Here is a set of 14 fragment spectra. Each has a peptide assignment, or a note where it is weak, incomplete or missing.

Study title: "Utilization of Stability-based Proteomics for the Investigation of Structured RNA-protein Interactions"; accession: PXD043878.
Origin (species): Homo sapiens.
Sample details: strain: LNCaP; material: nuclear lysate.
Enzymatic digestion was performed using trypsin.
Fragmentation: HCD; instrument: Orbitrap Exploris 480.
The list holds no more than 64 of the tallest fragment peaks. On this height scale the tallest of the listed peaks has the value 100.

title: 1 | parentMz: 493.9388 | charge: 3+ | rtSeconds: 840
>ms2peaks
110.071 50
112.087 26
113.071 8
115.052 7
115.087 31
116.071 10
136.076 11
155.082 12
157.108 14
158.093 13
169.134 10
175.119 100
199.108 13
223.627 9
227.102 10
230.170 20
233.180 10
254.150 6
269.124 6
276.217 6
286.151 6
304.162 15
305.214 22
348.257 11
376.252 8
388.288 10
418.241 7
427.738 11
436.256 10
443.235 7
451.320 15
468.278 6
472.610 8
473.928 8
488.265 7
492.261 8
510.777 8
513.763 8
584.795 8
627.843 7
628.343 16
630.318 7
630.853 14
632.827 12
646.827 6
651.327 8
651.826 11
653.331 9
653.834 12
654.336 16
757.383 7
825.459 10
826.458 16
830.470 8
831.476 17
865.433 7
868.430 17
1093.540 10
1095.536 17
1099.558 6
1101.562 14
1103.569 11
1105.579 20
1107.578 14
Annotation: 175.119 -> y(1), 112.087 -> imm(R-NH3), 305.214 -> intact tag, 304.162 -> y(2), 157.108 -> y(1)-H2O, 158.093 -> y(1)-NH3, 348.257 -> a(1), 376.252 -> b(1), 510.777 -> b(6)²⁺, 488.265 -> parent-NH3³⁺, 443.235 -> y(3)-NH3, 286.151 -> y(2)-H2O
Sequence: [TMTpro]-AMRELDRER (confidence 0.95)
Neutral mass: 1478.795 Da | Residues the ladder does not order: M2-D6

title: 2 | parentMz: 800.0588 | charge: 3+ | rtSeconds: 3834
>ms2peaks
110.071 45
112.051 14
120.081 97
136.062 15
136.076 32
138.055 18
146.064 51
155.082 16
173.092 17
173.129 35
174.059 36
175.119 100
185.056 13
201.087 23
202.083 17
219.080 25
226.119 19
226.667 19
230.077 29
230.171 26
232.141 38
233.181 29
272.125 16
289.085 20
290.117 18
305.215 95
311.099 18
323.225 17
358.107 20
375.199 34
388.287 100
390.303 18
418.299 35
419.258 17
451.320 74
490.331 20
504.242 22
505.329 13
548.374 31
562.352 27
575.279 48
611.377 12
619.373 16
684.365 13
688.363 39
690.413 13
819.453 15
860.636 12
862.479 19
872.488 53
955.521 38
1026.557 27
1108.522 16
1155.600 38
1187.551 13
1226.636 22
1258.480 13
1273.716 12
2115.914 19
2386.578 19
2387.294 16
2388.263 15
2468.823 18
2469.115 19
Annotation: 175.119 -> y(1), 305.215 -> intact tag, 872.488 -> y(8), 146.064 -> a(1), 575.279 -> y(5), 688.363 -> y(6), 1155.600 -> y(11)-CH4SO, 955.521 -> y(9)-CH4SO, 174.059 -> b(1), 375.199 -> y(3), 1026.557 -> y(10)-CH4SO, 504.242 -> y(4), 1226.636 -> y(12)-CH4SO, 289.085 -> b(2), 290.117 -> internal-AM[Oxidation]A, 272.125 -> internal-AEA, 1108.522 -> b(7), 619.373 -> internal-GK[TMTpro]E, 690.413 -> internal-GK[TMTpro]EA
Sequence: [Acetyl]-MDNSGK[TMTpro]EAEAM[Oxidation]ALLAEAER (confidence 0.99)
Neutral mass: 2397.155 Da | Residues the ladder does not order: N3-E7, A8-M11, A12-L13, A17-E18

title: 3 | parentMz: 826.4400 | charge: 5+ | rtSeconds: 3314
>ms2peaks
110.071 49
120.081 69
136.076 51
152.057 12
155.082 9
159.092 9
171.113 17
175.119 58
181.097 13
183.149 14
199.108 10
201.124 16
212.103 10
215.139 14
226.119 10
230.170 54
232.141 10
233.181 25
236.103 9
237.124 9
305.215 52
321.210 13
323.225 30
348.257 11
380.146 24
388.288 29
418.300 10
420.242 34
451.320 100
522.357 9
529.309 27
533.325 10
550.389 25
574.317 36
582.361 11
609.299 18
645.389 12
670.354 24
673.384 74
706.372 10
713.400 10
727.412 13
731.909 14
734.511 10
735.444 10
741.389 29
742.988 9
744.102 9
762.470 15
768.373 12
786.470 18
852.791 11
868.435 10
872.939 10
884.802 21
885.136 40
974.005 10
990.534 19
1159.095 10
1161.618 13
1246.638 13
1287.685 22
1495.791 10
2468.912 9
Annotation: 673.384 -> b(4), 175.119 -> y(1), 305.215 -> intact tag, 136.076 -> imm(Y), 885.136 -> y(19)³⁺ 13C, 574.317 -> b(3), 420.242 -> b(1), 380.146 -> internal-TYD, 884.802 -> y(19)³⁺, 786.470 -> b(5), 609.299 -> y(5), 645.389 -> a(4)
Sequence: [TMTpro]-DPGVITYDLPTPPGEK[TMTpro]K[TMTpro]DVSGPMPDSYSPR (confidence 0.60)
Neutral mass: 4127.164 Da

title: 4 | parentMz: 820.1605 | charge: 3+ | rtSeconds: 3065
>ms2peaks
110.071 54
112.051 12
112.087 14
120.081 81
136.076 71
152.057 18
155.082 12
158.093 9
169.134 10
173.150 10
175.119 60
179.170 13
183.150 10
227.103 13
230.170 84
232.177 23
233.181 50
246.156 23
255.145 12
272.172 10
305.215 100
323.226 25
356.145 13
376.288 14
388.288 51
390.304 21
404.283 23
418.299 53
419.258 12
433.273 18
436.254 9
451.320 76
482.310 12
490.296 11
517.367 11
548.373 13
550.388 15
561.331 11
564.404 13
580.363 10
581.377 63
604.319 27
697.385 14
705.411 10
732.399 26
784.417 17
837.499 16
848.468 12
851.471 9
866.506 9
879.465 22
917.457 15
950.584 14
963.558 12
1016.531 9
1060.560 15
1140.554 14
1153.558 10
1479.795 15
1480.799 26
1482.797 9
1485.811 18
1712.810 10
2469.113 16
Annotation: 305.215 -> intact tag, 451.320 -> y(1), 404.283 -> b(1), 837.499 -> y(5), 550.388 -> y(2), 376.288 -> a(1), 950.584 -> y(6), 419.258 -> y(5)²⁺, 848.468 -> b(5), 517.367 -> b(2), 705.411 -> b(7)²⁺
Sequence: [TMTpro]-VLSEDK[TMTpro]EVLSAEVK[TMTpro] (confidence 0.90)
Neutral mass: 2457.460 Da | Residues the ladder does not order: S3-D5, K6-E7, S10-E12

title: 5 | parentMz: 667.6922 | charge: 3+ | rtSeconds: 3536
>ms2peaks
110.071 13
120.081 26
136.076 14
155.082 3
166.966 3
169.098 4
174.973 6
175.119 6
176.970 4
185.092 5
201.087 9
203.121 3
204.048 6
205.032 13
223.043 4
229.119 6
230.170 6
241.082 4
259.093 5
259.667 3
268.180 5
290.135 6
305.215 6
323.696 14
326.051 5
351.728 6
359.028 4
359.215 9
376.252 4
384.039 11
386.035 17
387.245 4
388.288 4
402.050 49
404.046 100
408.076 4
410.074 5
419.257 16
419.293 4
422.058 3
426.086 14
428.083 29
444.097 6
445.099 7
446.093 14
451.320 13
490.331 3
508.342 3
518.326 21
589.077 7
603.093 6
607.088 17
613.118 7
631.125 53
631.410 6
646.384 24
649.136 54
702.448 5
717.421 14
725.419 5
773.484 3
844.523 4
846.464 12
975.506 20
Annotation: 518.326 -> b(3), 305.215 -> intact tag, 290.135 -> y(3), 631.410 -> b(4), 702.448 -> b(5), 844.523 -> b(7), 419.293 -> a(2), 376.252 -> b(1), 490.331 -> a(3), 773.484 -> b(6)
Sequence: [TMTpro]-AAALAAAVAQDPAASGAPSS (confidence 0.90)
Neutral mass: 2000.055 Da | Residues the ladder does not order: V8-A17, P18-S20

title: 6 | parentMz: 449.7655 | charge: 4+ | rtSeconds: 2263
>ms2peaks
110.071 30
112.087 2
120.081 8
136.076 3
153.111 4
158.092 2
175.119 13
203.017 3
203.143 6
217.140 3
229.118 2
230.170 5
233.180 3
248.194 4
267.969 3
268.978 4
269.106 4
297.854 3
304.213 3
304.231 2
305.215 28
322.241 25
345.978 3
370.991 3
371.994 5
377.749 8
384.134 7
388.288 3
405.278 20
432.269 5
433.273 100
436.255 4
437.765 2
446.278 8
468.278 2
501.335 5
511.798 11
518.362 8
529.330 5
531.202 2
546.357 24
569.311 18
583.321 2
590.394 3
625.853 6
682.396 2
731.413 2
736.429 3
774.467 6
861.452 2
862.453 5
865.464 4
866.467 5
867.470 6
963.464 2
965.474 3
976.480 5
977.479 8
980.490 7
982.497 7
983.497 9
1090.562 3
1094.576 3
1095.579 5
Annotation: 433.273 -> b(1), 110.071 -> imm(H), 305.215 -> intact tag, 546.357 -> b(2), 405.278 -> a(1), 569.311 -> y(6)²⁺, 175.119 -> y(1), 511.798 -> y(5)²⁺, 377.749 -> y(3)²⁺, 446.278 -> y(4)²⁺, 518.362 -> a(2), 120.081 -> imm(F), 384.134 -> internal-DMH, 625.853 -> y(7)²⁺, 774.467 -> b(4), 203.143 -> y(2)³⁺, 529.330 -> b(2)-NH3, 269.106 -> internal-MH, 297.854 -> y(4)³⁺, 304.213 -> y(2)²⁺, 590.394 -> y(2)-NH3, 112.087 -> imm(R-NH3), 531.202 -> internal-DMHF, 158.092 -> y(1)-NH3, 229.118 -> internal-LD, 682.396 -> y(8)²⁺, 437.765 -> y(4)-NH3²⁺
Sequence: [TMTpro]-QLLDMHFK[TMTpro]R (confidence 0.99)
Neutral mass: 1795.033 Da | Residues the ladder does not order: none

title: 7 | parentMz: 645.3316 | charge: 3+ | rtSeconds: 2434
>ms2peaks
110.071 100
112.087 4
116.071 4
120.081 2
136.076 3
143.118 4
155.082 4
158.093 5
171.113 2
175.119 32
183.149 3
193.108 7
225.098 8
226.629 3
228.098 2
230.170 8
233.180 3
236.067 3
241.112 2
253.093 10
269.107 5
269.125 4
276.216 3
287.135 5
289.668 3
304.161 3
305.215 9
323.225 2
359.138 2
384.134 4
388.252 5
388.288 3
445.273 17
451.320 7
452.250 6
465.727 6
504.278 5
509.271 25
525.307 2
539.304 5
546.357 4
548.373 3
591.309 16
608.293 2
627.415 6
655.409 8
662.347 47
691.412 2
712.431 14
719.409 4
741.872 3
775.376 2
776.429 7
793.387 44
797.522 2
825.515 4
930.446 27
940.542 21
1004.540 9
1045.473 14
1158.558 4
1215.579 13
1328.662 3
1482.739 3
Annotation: 110.071 -> imm(H), 662.347 -> y(6), 793.387 -> y(7), 175.119 -> y(1), 930.446 -> y(8), 509.271 -> b(2), 940.542 -> b(7)-CH4SO, 445.273 -> b(2)-CH4SO, 591.309 -> y(5), 1045.473 -> y(9), 712.431 -> b(5)-CH4SO, 1215.579 -> y(11), 253.093 -> internal-DH, 305.215 -> intact tag, 1004.540 -> b(7), 225.098 -> internal-DH-CO, 655.409 -> b(4)-CH4SO, 776.429 -> b(5), 465.727 -> y(8)²⁺, 452.250 -> b(1), 269.107 -> internal-HM, 287.135 -> y(2)-NH3, 158.093 -> y(1)-NH3, 504.278 -> y(4), 143.118 -> internal-LG-CO, 719.409 -> b(4), 1158.558 -> y(10), 112.087 -> imm(R-NH3), 825.515 -> b(6)-CH4SO, 155.082 -> internal-GP, 384.134 -> internal-DHM, 304.161 -> y(2), 1482.739 -> y(14), 741.872 -> y(14)²⁺, 1328.662 -> y(12), 608.293 -> y(11)²⁺, 171.113 -> internal-LG, 775.376 -> y(7)-H2O, 241.112 -> internal-HM-CO, 691.412 -> a(4)
Sequence: [TMTpro]-M[Oxidation]GPLGLDHMASSIER (confidence 0.99)
Neutral mass: 1932.973 Da | Residues the ladder does not order: S12-I13

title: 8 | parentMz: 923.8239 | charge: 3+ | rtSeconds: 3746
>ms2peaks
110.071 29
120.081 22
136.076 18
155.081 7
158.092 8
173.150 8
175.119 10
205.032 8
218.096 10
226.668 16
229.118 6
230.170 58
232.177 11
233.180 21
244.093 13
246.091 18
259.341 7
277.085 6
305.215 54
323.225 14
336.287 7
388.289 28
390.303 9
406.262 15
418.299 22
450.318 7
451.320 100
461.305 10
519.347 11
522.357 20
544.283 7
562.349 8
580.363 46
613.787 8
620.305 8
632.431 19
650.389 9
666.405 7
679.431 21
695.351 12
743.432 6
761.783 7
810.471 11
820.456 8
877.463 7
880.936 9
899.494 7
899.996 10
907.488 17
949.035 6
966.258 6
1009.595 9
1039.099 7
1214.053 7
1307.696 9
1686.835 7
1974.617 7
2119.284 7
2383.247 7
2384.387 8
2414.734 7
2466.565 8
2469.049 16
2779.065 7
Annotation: 451.320 -> y(1), 305.215 -> intact tag, 580.363 -> y(2), 632.431 -> b(3), 136.076 -> imm(Y), 406.262 -> b(1), 519.347 -> b(2), 1009.595 -> b(6), 880.936 -> y(11)²⁺, 562.349 -> y(2)-H2O, 743.432 -> y(3)
Sequence: [TMTpro]-TLLVYDMNLREMENYEK[TMTpro] (confidence 0.90)
Neutral mass: 2768.450 Da | Residues the ladder does not order: V4-D6, M7-N14

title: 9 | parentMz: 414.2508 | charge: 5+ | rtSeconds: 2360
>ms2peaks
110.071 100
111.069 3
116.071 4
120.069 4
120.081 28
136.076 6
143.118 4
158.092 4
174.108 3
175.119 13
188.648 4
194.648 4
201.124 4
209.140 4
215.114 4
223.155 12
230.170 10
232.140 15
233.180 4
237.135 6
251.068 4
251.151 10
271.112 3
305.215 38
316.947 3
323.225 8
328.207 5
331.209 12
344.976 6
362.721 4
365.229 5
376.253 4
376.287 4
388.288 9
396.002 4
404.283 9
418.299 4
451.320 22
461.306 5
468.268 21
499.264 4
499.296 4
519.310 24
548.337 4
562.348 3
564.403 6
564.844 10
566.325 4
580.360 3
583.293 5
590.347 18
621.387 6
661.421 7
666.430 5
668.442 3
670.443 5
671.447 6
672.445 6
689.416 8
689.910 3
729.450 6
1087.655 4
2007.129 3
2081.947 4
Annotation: 110.071 -> imm(H), 305.215 -> intact tag, 519.310 -> b(2), 468.268 -> y(4), 590.347 -> b(3), 232.140 -> y(2), 175.119 -> y(1), 331.209 -> y(3), 223.155 -> internal-HL-CO, 251.151 -> internal-HL, 564.844 -> y(7)²⁺, 404.283 -> b(1), 689.416 -> b(4), 661.421 -> a(4), 621.387 -> y(8)²⁺, 237.135 -> internal-VH, 583.293 -> y(5), 376.287 -> a(1), 158.092 -> y(1)-NH3, 215.114 -> y(2)-NH3, 548.337 -> internal-K[TMTpro]D, 499.296 -> y(6)-H2O²⁺, 209.140 -> internal-VH-CO, 562.348 -> a(3), 689.910 -> y(9)²⁺
Sequence: [TMTpro]-VDAVHLLK[TMTpro]DHVGR (confidence 0.99)
Neutral mass: 2066.218 Da | Residues the ladder does not order: L7-K8

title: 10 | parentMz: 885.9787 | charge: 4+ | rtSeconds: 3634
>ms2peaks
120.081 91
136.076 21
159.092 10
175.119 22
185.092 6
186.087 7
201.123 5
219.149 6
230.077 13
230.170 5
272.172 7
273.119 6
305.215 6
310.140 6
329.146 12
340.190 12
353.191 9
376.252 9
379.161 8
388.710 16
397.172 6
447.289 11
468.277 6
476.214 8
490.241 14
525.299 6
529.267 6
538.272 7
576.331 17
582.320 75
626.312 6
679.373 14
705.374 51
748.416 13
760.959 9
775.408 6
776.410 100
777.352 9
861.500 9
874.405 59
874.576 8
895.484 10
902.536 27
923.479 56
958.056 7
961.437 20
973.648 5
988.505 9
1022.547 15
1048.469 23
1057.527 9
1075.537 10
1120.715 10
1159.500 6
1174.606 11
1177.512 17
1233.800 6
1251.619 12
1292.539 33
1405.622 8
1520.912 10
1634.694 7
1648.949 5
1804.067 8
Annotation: 120.081 -> imm(F), 582.320 -> b(3), 902.536 -> y(14)²⁺, 175.119 -> y(1), 136.076 -> imm(Y), 679.373 -> b(4), 1174.606 -> b(9), 1520.912 -> y(11), 1075.537 -> b(8), 1120.715 -> y(7), 988.505 -> b(7), 1057.527 -> b(8)-H2O, 760.959 -> y(11)²⁺, 874.576 -> y(5), 1804.067 -> y(14), 272.172 -> y(2), 958.056 -> y(15)-NH3²⁺, 310.140 -> internal-PPD, 1233.800 -> y(8), 468.277 -> b(1), 305.215 -> intact tag, 525.299 -> b(2), 397.172 -> internal-PPDS, 273.119 -> internal-SGQ, 973.648 -> y(6)
Sequence: [TMTpro]-YGGPPPDSVYSGQQPSVGTEIFVGK[TMTpro]IPR (confidence 0.99)
Neutral mass: 3539.886 Da | Residues the ladder does not order: P5-D7, Y10-Q14, P15-V17, G18-E20, G24-I26

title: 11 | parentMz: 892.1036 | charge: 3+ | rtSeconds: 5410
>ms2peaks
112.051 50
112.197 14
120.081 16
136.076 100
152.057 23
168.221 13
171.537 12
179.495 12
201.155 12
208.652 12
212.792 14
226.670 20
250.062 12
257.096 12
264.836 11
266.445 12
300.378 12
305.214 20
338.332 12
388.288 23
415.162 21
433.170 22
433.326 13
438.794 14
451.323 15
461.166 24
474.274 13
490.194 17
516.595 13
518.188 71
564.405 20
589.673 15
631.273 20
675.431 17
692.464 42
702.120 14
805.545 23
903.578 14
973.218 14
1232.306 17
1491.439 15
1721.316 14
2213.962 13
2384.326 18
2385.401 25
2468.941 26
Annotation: 461.166 -> b(4), 564.405 -> y(2), 305.214 -> intact tag, 120.081 -> imm(F), 451.323 -> y(1)
Sequence: [Acetyl]-METGRQRGASAEM[Oxidation]FAM[Oxidation]PQGLK[TMTpro] (confidence 0.20); alternatively [Acetyl]-M[Oxidation]ETGRQRGASAEMFAM[Oxidation]PQGLK[TMTpro] (confidence 0.20); alternatively [Acetyl]-M[Oxidation]ETGRQRGASAEM[Oxidation]FAMPQGLK[TMTpro] (confidence 0.15)
The site of the modification is ambiguous.
Neutral mass: 2673.289 Da

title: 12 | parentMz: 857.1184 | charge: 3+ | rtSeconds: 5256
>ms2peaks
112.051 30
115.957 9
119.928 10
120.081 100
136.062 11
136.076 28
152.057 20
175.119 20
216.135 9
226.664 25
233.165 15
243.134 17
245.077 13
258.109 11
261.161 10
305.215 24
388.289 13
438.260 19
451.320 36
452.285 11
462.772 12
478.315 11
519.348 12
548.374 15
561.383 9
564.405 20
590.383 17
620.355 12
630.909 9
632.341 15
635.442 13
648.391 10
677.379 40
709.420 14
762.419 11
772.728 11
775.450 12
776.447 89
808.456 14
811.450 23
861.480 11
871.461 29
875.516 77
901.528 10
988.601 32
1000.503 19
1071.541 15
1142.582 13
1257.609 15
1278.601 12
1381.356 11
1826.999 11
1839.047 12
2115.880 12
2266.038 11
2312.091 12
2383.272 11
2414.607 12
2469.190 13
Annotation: 120.081 -> imm(F), 776.447 -> b(5), 875.516 -> b(6), 677.379 -> b(4), 988.601 -> b(7), 871.461 -> y(8)-CH4SO, 305.215 -> intact tag, 175.119 -> y(1), 1000.503 -> y(9)-CH4SO, 632.341 -> y(5), 1257.609 -> y(12)-CH4SO, 1071.541 -> y(10)-CH4SO, 1142.582 -> y(11)-CH4SO, 620.355 -> b(3), 258.109 -> internal-DAA
Sequence: [TMTpro]-ISDGVVLFIDAAEGVM[Oxidation]LNTER (confidence 0.90)
Neutral mass: 2568.333 Da | Residues the ladder does not order: I1-D3, F8-M16, L17-E20

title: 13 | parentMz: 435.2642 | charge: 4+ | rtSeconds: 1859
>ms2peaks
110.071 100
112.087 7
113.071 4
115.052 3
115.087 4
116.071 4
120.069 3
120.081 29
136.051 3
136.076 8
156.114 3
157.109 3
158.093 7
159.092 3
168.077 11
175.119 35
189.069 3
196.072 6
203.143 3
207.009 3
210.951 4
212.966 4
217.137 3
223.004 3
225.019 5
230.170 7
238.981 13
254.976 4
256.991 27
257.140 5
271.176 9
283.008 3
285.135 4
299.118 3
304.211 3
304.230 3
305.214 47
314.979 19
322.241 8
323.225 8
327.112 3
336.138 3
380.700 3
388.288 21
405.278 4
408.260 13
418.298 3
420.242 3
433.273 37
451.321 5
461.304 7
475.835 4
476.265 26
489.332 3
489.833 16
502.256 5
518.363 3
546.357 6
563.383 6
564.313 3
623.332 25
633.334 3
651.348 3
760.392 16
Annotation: 110.071 -> imm(H), 305.214 -> intact tag, 433.273 -> b(1), 175.119 -> y(1), 120.081 -> imm(F), 476.265 -> y(4), 623.332 -> y(5), 489.833 -> b(3)²⁺, 760.392 -> y(6), 271.176 -> y(2)-NH3, 158.093 -> y(1)-NH3, 112.087 -> imm(R-NH3), 546.357 -> b(2), 257.140 -> internal-HF-CO, 405.278 -> a(1), 285.135 -> internal-HF, 157.109 -> y(1)-H2O, 189.069 -> internal-GM, 336.138 -> internal-FGM, 380.700 -> y(6)²⁺, 518.363 -> a(2)
Sequence: [TMTpro]-QIK[TMTpro]HFGMLR (confidence 0.99)
Neutral mass: 1737.028 Da | Residues the ladder does not order: G6-L8

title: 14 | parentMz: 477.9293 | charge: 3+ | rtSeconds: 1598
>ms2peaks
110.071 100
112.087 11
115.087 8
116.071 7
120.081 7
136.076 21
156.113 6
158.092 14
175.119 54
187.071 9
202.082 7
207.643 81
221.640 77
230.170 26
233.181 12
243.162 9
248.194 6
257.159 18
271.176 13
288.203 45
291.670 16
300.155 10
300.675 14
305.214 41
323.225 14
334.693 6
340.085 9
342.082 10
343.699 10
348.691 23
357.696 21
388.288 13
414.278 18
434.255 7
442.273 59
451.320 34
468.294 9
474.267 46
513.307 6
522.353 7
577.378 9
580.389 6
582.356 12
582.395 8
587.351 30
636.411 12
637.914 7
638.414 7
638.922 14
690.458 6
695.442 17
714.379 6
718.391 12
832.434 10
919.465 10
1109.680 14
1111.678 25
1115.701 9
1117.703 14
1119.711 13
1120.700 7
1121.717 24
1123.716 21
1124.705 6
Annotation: 110.071 -> imm(H), 221.640 -> b(1)²⁺, 442.273 -> b(1), 175.119 -> y(1), 474.267 -> y(4), 288.203 -> y(2), 305.214 -> intact tag, 587.351 -> y(5), 348.691 -> b(4)-H2O²⁺, 357.696 -> b(4)²⁺, 257.159 -> b(2)²⁺, 414.278 -> a(1), 291.670 -> b(3)-H2O²⁺, 158.092 -> y(1)-NH3, 300.675 -> b(3)²⁺, 271.176 -> y(2)-NH3, 718.391 -> y(6), 112.087 -> imm(R-NH3), 919.465 -> y(8), 832.434 -> y(7), 300.155 -> internal-LGE, 187.071 -> internal-GE, 202.082 -> internal-SN, 714.379 -> b(4), 513.307 -> b(2)
Sequence: [TMTpro]-HASNMLGELR (confidence 0.99)
Neutral mass: 1430.766 Da | Residues the ladder does not order: G7-E8